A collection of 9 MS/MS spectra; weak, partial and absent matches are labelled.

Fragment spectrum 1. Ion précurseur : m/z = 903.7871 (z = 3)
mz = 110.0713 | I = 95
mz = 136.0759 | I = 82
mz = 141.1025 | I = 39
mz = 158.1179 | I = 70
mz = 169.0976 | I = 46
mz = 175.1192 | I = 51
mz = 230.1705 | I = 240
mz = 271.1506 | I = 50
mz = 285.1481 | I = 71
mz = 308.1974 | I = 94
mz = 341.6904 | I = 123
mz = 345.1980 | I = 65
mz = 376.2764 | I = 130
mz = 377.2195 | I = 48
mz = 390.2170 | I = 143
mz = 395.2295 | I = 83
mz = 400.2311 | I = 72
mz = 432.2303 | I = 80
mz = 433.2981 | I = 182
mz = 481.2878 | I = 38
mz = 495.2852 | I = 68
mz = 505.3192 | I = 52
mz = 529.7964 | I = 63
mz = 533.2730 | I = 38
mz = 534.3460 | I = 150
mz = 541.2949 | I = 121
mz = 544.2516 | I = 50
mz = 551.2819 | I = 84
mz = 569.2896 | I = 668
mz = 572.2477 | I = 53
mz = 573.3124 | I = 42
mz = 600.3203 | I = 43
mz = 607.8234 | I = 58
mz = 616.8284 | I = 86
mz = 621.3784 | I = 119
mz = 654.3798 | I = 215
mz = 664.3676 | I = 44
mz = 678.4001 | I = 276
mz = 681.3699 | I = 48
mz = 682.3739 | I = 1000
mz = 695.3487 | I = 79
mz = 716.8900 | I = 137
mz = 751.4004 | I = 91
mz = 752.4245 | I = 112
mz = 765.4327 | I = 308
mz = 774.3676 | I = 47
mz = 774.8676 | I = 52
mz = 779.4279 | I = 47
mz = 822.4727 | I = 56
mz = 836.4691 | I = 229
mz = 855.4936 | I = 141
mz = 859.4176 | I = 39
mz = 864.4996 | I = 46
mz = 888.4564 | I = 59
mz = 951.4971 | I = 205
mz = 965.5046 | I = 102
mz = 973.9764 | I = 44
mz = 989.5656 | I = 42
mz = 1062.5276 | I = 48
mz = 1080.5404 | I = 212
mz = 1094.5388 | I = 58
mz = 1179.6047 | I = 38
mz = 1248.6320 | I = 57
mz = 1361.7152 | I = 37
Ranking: {"[TMT6plex]-DSHLPPLS[Phospho]SSLSVEDASGSTGK[TMT6plex]": 0.90, "[TMT6plex]-DSHLPPLSS[Phospho]SLSVEDASGSTGK[TMT6plex]": 0.10}
Mass error: +3.1 ppm
Backbone bonds with an ion: 16 of 21
Organism: Rattus norvegicus
Peak identities, assuming the first: y1 (376.2764), y2 (433.2981), y3 (534.3460), y4 (621.3784), y5 (678.4001), y6 (765.4327), y7 (836.4691), y8 (951.4971), y9 (1080.5404), y10 (1179.6047), b1 (345.1980), b2 (432.2303), b3 (569.2896), b3²⁺ (285.1481), b4 (682.3739), b4²⁺ (341.6904), b5 (779.4279), b5²⁺ (390.2170), b7 (989.5656), b7²⁺ (495.2852), y9-H2O (1062.5276), y11-H2O (1248.6320), y12-H2O (1361.7152), y18-H3PO4²⁺ (965.5046), b3-H2O (551.2819), b4-H2O (664.3676), b8-H3PO4²⁺ (529.7964), b9-H3PO4²⁺ (573.3124), b10-H3PO4²⁺ (616.8284), b12-H3PO4²⁺ (716.8900), b15-H3PO4²⁺ (888.4564), a3 (541.2949), a4 (654.3798), internal LPP (308.1974), imm(H) (110.0713), cleaved tag (230.1705)

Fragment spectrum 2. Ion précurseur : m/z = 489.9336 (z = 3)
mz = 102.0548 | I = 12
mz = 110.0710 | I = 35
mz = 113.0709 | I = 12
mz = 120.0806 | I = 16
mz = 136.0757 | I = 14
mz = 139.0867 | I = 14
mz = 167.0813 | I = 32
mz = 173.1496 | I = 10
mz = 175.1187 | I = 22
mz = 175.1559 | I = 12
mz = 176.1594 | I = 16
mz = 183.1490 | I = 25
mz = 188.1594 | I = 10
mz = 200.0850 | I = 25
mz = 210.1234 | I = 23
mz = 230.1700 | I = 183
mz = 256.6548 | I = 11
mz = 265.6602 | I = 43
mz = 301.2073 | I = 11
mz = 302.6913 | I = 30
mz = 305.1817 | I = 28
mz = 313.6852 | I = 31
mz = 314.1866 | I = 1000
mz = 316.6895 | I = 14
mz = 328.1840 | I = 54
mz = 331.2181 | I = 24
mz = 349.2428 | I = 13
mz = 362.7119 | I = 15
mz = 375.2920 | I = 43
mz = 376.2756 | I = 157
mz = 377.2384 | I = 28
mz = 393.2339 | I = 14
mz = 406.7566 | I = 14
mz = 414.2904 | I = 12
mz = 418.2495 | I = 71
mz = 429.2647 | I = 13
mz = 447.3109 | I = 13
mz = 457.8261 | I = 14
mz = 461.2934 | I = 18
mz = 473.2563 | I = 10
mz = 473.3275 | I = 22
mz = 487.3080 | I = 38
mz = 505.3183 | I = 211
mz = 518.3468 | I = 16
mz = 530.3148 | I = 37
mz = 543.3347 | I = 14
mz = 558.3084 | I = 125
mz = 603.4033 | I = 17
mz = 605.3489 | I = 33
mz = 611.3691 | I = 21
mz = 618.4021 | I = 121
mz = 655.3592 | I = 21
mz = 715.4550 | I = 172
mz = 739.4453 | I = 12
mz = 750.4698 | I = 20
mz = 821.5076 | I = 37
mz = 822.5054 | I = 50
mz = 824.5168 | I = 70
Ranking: {"[TMT6plex]-TSAS[Phospho]PPLEK[TMT6plex]": 0.99}
Mass error: +0.1 ppm
Backbone bonds with an ion: 7 of 8
Peak identities: y1 (376.2756), y2 (505.3183), y3 (618.4021), y4 (715.4550), y5²⁺ (406.7566), b1 (331.2181), b2 (418.2495), y2-H2O (487.3080), b4-H3PO4 (558.3084), b5-H3PO4 (655.3592), a3 (461.2934), imm(E) (102.0548), cleaved tag (230.1700)

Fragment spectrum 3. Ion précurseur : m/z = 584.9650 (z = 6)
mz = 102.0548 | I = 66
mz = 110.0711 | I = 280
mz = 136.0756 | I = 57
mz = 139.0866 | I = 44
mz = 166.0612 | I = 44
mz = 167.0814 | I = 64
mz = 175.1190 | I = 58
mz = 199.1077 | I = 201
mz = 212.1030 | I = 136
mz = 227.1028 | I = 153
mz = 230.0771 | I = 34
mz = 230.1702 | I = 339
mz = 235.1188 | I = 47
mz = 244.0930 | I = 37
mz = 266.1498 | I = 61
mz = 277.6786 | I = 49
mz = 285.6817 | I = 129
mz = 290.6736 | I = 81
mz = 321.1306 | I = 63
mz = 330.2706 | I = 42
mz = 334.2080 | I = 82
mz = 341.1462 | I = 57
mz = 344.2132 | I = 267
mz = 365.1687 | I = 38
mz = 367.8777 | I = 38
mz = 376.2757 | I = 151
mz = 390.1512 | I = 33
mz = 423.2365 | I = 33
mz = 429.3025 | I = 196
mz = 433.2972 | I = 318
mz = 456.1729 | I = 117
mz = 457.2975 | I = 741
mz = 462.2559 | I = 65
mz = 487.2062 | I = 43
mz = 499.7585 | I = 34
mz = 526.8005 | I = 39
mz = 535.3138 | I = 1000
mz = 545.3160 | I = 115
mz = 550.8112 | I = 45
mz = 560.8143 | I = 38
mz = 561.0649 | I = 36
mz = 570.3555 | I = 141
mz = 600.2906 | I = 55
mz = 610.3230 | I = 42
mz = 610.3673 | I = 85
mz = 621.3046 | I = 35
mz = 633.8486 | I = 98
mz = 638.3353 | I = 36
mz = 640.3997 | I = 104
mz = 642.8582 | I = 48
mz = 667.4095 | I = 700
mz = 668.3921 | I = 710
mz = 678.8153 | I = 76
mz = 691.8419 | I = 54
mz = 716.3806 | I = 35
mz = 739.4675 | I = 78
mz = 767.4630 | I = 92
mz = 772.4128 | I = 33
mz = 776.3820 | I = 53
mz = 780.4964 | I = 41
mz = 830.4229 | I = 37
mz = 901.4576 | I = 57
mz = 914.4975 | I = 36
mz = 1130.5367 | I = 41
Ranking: {"[TMT6plex]-NIPNVPENDANK[TMT6plex]NEDPSS[Phospho]NHLPHGK[TMT6plex]": 0.80, "[TMT6plex]-NIPNVPENDANK[TMT6plex]NEDPS[Phospho]SNHLPHGK[TMT6plex]": 0.10}
Peak identities, assuming the first: y1 (376.2757), y2 (433.2972), y3 (570.3555), y3²⁺ (285.6817), y4 (667.4095), y4²⁺ (334.2080), y5 (780.4964), y10²⁺ (691.8419), b1 (344.2132), b2 (457.2975), b4 (668.3921), b5 (767.4630), y8-H3PO4²⁺ (550.8112), y10-H3PO4²⁺ (642.8582), a2 (429.3025), a4 (640.3997), a5 (739.4675), internal PE-CO (199.1077), internal PN (212.1030), internal PE (227.1028), internal ND (230.0771), internal PH (235.1188), internal EN (244.0930), internal PEN (341.1462), internal PEND (456.1729), internal K[TMT6plex]NED (716.3806), imm(E) (102.0548), imm(H) (110.0711), cleaved tag (230.1702)

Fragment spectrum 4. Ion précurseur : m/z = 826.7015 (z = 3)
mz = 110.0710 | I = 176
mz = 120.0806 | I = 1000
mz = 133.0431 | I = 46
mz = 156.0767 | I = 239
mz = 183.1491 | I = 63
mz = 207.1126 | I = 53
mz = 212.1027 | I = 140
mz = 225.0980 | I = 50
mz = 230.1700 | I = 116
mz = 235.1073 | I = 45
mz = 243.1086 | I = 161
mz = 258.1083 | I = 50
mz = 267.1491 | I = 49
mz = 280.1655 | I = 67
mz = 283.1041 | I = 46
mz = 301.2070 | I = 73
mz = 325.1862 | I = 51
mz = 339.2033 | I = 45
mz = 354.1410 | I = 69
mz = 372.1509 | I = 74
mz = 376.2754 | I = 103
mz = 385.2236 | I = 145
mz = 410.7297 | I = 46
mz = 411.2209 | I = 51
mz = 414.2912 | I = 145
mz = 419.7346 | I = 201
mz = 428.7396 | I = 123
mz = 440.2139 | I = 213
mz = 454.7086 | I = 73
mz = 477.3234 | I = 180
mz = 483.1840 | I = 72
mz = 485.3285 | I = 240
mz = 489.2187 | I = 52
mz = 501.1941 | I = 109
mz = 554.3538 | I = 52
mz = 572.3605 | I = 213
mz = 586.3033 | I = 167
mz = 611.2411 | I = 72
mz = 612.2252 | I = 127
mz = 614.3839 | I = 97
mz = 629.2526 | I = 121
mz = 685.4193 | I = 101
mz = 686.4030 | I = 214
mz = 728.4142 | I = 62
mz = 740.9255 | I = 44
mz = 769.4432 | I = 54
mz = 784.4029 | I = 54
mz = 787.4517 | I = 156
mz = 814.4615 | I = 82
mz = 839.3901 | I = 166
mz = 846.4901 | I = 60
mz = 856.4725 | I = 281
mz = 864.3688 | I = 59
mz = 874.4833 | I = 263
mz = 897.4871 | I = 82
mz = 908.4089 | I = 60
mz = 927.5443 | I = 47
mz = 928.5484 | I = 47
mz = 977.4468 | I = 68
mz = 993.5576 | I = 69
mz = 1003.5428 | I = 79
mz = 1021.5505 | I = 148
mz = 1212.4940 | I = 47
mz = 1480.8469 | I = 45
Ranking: {"[TMT6plex]-ALASNTSFFSGC[Carbamidomethyl]S[Phospho]PIQEESH": 0.80, "[TMT6plex]-ALASNTSFFS[Phospho]GC[Carbamidomethyl]SPIQEESH": 0.15}
Organism: Rattus norvegicus
Peak identities, assuming the first: y1 (156.0767), y2 (243.1086), y3 (372.1509), y4 (501.1941), y5 (629.2526), y7 (839.3901), y10²⁺ (612.2252), b1 (301.2070), b2 (414.2912), b3 (485.3285), b4 (572.3605), b5 (686.4030), b6 (787.4517), b7 (874.4833), b8 (1021.5505), y2-H2O (225.0980), y3-H2O (354.1410), y4-H2O (483.1840), y5-H2O (611.2411), y8-H3PO4 (908.4089), y8-H3PO4²⁺ (454.7086), y11-H3PO4 (1212.4940), b4-H2O (554.3538), b6-H2O (769.4432), b7-H2O (856.4725), b8-H2O (1003.5428), a7 (846.4901), a8 (993.5576), internal SF-CO (207.1126), internal SF (235.1073), internal QE (258.1083), internal PIQ (339.2033), imm(H) (110.0710), imm(F) (120.0806), imm(C(cam)) (133.0431), cleaved tag (230.1700)

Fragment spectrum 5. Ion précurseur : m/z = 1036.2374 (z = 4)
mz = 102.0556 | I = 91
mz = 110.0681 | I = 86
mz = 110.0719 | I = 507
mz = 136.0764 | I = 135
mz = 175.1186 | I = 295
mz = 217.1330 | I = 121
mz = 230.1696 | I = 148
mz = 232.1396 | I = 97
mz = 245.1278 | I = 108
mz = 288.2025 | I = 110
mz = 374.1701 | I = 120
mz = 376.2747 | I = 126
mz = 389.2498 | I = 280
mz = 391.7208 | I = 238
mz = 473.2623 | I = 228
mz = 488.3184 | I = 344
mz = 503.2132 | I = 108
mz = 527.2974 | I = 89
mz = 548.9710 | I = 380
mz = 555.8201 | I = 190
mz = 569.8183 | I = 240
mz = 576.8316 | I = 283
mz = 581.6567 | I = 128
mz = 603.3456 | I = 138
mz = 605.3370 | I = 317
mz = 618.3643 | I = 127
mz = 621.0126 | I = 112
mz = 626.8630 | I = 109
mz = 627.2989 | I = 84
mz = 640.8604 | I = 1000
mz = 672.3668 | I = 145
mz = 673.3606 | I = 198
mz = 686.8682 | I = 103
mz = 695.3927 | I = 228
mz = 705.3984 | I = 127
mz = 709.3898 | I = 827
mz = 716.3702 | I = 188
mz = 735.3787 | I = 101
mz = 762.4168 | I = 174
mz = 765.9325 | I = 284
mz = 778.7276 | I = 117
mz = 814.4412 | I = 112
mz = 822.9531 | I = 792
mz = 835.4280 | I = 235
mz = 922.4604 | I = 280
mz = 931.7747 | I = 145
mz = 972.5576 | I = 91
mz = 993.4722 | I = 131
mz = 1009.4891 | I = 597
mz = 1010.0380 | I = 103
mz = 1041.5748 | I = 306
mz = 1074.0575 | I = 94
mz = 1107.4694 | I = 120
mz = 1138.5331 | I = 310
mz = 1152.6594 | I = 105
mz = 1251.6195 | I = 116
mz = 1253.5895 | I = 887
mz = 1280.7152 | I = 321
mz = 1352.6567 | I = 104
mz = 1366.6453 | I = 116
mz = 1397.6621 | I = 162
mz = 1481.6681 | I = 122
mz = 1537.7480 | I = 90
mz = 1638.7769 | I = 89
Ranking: {"[TMT6plex]-SPRPDASIVQHINPFEEGETEDDLESSYS[Phospho]DVTIR": 0.98}
Mass error: +4.8 ppm
Backbone bonds with an ion: 17 of 33
Organism: Rattus norvegicus
Peak identities: y1 (175.1186), y2 (288.2025), y3 (389.2498), y4 (488.3184), y5 (603.3456), y9 (1107.4694), b5²⁺ (391.7208), b8²⁺ (527.2974), b9 (1152.6594), b9²⁺ (576.8316), b10 (1280.7152), b10²⁺ (640.8604), b11²⁺ (709.3898), b11³⁺ (473.2623), b12²⁺ (765.9325), b13²⁺ (822.9531), b13³⁺ (548.9710), b16³⁺ (673.3606), b17²⁺ (1074.0575), b17³⁺ (716.3702), b18³⁺ (735.3787), b23³⁺ (931.7747), y6-H3PO4 (672.3668), y7-H3PO4 (835.4280), y8-H3PO4 (922.4604), y9-H3PO4 (1009.4891), y10-H3PO4 (1138.5331), y11-H3PO4 (1251.6195), y12-H3PO4 (1366.6453), y13-H3PO4 (1481.6681), b13-NH3²⁺ (814.4412), internal PF-CO (217.1330), internal PF (245.1278), internal PFE (374.1701), internal PFEE (503.2132), imm(E) (102.0556), imm(H) (110.0719), imm(Y) (136.0764), cleaved tag (230.1696)

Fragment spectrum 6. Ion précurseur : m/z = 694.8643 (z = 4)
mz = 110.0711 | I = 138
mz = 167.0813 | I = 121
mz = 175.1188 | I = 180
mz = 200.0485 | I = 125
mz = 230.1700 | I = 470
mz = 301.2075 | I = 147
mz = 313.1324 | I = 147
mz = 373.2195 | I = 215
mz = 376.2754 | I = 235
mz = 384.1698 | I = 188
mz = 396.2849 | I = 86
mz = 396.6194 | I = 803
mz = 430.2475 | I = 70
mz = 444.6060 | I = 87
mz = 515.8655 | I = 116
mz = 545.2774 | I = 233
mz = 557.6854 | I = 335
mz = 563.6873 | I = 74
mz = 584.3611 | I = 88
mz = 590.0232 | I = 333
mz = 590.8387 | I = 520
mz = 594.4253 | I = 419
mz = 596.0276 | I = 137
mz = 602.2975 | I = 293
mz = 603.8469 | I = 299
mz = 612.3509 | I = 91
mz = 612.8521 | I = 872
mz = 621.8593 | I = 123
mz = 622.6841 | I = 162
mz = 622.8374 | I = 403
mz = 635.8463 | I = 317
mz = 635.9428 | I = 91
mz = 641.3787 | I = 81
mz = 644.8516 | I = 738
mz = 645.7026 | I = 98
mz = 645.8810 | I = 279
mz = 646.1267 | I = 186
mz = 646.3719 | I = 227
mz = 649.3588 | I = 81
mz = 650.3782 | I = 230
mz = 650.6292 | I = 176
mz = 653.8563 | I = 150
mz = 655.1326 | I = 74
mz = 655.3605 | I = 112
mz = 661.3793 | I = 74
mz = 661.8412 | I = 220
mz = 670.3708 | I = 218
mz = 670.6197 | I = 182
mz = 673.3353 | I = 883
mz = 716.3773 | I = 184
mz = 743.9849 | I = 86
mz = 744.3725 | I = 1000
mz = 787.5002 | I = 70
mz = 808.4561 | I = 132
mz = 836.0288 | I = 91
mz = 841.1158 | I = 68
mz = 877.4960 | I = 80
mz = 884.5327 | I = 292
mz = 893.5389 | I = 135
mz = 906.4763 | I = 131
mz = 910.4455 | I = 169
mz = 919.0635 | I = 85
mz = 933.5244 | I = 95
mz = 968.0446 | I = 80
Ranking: {"[TMT6plex]-AEDGAAPS[Phospho]PSSET[Phospho]PK[TMT6plex]K[TMT6plex]K[TMT6plex]": 0.90}
Mass error: +0.5 ppm
Backbone bonds with an ion: 8 of 16
Organism: Rattus norvegicus
Peak identities: y1 (376.2754), y4²⁺ (594.4253), y4³⁺ (396.6194), b1 (301.2075), b2 (430.2475), b3 (545.2774), b4 (602.2975), b5 (673.3353), b6 (744.3725), y5-H3PO4²⁺ (635.9428), y7-H3PO4²⁺ (743.9849), y8-H3PO4²⁺ (787.5002), y9-H3PO4²⁺ (836.0288), y11-H3PO4²⁺ (968.0446), b8-H3PO4 (910.4455), a6 (716.3773), precursor-H3PO4⁴⁺ (670.3708), cleaved tag (230.1700), precursor-H3PO4⁴⁺ iso1 (670.6197)

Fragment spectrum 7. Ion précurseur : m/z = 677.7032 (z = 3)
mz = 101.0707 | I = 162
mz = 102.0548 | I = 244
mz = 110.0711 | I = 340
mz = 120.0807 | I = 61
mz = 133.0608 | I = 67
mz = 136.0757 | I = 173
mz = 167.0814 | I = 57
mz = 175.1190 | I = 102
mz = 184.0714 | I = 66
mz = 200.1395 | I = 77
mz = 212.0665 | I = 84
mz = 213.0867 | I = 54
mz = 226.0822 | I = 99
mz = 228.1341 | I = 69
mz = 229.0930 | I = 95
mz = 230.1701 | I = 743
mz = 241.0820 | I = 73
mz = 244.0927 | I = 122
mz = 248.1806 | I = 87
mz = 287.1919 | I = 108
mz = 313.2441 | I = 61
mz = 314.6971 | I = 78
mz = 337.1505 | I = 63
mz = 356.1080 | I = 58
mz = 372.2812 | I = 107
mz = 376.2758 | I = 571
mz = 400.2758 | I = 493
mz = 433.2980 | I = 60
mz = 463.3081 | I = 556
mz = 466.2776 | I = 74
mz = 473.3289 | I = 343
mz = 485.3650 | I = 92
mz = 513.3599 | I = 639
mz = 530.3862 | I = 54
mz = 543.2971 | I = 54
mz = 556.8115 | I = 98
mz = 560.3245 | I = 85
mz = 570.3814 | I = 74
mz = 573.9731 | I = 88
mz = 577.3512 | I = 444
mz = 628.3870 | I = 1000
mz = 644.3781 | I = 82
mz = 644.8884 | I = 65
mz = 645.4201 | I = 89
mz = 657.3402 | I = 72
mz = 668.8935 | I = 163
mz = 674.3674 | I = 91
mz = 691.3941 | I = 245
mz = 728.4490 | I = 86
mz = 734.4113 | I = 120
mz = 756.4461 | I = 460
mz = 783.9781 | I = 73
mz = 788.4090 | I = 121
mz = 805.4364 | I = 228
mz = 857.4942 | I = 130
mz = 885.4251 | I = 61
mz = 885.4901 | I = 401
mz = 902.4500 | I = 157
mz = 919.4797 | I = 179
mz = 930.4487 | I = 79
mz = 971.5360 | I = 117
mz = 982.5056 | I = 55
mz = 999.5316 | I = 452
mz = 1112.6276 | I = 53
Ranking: {"[TMT6plex]-GLLDQENLNNNNSK[TMT6plex]": 0.99}
Mass error: +3.9 ppm
Backbone bonds with an ion: 13 of 13
Organism: Rattus norvegicus
Peak identities: y1 (376.2758), y2 (463.3081), y3 (577.3512), y4 (691.3941), y5 (805.4364), y6 (919.4797), b1 (287.1919), b2 (400.2758), b3 (513.3599), b4 (628.3870), b5 (756.4461), b6 (885.4901), b7 (999.5316), y3-NH3 (560.3245), y4-NH3 (674.3674), y5-NH3 (788.4090), y6-NH3 (902.4500), b7-NH3 (982.5056), a2 (372.2812), a3 (485.3650), a5 (728.4490), a6 (857.4942), a7 (971.5360), internal NL-CO (200.1395), internal NL (228.1341), internal NN (229.0930), internal DQ (244.0927), imm(Q) (101.0707), imm(E) (102.0548), cleaved tag (230.1701)

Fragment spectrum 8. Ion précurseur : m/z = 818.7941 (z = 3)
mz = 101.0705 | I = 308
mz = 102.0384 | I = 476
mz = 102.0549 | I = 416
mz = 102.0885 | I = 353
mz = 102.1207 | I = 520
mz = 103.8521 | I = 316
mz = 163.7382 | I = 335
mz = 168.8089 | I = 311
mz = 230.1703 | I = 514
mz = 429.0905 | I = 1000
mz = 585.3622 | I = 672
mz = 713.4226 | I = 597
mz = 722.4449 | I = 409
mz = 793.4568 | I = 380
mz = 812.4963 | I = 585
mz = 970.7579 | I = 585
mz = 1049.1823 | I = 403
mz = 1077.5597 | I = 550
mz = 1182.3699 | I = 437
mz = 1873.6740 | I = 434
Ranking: {"[TMT6plex]-NQLQVLPELLFQNNQALSR": 0.60}
Peak identities: y9 (1077.5597), b3 (585.3622), b4 (713.4226), b5 (812.4963), imm(Q) (101.0705), imm(E) (102.0549), cleaved tag (230.1703)

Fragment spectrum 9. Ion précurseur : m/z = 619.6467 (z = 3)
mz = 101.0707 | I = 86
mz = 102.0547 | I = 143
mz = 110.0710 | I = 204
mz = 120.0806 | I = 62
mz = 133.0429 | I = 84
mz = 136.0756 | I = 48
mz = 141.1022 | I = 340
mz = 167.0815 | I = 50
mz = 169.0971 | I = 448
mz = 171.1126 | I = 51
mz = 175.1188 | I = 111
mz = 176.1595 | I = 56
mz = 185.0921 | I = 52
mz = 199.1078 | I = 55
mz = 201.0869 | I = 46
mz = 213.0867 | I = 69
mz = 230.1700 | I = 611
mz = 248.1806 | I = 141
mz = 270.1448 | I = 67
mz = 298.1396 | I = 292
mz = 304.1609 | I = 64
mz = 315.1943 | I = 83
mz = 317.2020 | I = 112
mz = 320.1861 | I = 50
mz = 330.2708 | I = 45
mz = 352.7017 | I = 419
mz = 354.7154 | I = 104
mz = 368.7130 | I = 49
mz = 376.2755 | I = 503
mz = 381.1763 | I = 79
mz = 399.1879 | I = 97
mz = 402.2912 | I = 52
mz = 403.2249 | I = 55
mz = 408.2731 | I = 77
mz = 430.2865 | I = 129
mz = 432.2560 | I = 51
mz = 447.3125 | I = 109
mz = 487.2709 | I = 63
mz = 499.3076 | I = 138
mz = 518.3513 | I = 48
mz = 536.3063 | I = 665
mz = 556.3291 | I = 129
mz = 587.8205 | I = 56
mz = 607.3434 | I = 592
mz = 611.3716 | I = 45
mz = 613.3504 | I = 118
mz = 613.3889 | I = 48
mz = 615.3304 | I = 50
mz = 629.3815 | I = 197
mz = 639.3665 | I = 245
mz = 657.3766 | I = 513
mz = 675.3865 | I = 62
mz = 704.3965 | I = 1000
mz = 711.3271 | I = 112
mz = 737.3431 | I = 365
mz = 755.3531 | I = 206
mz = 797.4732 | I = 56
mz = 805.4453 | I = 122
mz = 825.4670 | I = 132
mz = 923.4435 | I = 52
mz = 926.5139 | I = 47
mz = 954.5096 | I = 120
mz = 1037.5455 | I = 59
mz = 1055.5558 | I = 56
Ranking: {"[TMT6plex]-SIS[Phospho]GTPAETPAC[Carbamidomethyl]K[TMT6plex]": 0.95}
Mass error: +1.4 ppm
Backbone bonds with an ion: 9 of 12
Organism: Rattus norvegicus
Peak identities: y1 (376.2755), y2 (536.3063), y3 (607.3434), y4 (704.3965), y4²⁺ (352.7017), y5 (805.4453), y5²⁺ (403.2249), b1 (317.2020), b2 (430.2865), b5 (755.3531), b7 (923.4435), b3-H3PO4 (499.3076), b4-H3PO4 (556.3291), b5-H3PO4 (657.3766), b5-H2O (737.3431), b7-H3PO4 (825.4670), b8-H3PO4 (954.5096), b9-H3PO4 (1055.5558), a2 (402.2912), internal PA-CO (141.1022), internal PA (169.0971), internal TP-CO (171.1126), internal TP (199.1078), internal AE (201.0869), internal TPA (270.1448), internal PAE (298.1396), internal TPAE (399.1879), imm(E) (102.0547), imm(C(cam)) (133.0429), cleaved tag (230.1700)

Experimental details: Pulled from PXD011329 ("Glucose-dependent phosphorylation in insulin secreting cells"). This one is from Rattus norvegicus. The protease here was trypsin. Instrument | LTQ Orbitrap Elite.